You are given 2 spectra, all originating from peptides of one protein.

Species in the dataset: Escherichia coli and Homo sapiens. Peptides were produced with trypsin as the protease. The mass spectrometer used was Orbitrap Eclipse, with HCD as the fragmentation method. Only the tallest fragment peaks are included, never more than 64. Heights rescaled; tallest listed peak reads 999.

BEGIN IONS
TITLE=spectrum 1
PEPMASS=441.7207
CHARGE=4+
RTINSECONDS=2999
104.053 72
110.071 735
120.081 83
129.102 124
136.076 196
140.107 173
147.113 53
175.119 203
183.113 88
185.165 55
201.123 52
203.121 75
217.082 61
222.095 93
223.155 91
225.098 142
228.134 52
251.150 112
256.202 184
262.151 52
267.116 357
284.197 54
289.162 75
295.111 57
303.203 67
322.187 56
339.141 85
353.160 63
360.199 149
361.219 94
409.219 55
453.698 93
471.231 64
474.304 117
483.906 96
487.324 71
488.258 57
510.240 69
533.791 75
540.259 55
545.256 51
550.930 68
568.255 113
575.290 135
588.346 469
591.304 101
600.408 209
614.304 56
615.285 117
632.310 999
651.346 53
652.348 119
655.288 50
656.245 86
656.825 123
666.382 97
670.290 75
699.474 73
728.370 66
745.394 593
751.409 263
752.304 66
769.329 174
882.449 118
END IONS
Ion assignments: {"632.310": "y_6", "110.071": "imm. H", "745.394": "y_7", "175.119": "y_1", "769.329": "b_7", "360.199": "y_3", "225.098": "internal SH", "575.290": "y_5", "656.825": "y_12++", "882.449": "y_8", "615.285": "y_6-NH3", "251.150": "internal LH", "591.304": "y_11++", "483.906": "y_13+++", "223.155": "internal LH-CO", "339.141": "internal NSH", "533.791": "y_10++", "289.162": "y_2", "104.053": "imm. M", "510.240": "b_9++", "550.930": "y_15+++", "728.370": "y_7-NH3", "752.304": "b_7-NH3", "471.231": "y_4-NH3", "488.258": "y_4", "614.304": "y_6-H2O", "322.187": "internal ALH", "228.134": "b_2"}
Assignment: LNSHMN[+0.9840]ALHLGSQANR (98%)

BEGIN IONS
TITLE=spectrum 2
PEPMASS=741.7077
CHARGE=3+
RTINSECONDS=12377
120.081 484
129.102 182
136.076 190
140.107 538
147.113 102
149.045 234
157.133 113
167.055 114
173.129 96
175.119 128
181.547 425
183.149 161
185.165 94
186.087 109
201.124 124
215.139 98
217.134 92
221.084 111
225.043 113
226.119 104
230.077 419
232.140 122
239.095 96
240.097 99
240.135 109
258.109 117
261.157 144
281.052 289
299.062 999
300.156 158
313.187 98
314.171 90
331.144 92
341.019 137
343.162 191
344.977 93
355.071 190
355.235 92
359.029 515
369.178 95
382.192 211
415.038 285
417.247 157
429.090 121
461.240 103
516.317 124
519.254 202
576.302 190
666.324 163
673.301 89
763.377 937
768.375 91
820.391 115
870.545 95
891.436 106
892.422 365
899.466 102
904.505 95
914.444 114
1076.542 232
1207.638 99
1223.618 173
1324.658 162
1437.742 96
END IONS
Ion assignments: {"763.377": "y_7", "120.081": "imm. F", "230.077": "b_2", "892.422": "y_8", "1076.542": "y_9", "382.192": "y_7++", "519.254": "y_5", "343.162": "b_3", "1223.618": "y_10", "666.324": "y_6", "1324.658": "y_11", "175.119": "y_1", "232.140": "y_2", "461.240": "internal FK[+56.0262]E", "899.466": "b_8", "1437.742": "y_12", "331.144": "internal AC[+57.0215]V", "768.375": "b_7-H2O", "673.301": "b_6"}
Assignment: DNIAC[+57.0215]VILTFK[+56.0262]EPFGTEGR (90%)

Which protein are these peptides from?
Glucose-6-phosphate 1-dehydrogenase (G6PD, P11413, Homo sapiens).

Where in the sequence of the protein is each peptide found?
LNSHMNALHLGSQANR (121-136), DNIACVILTFKEPFGTEGR (228-246).

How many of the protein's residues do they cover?
35 of the 515 residues, or 7%.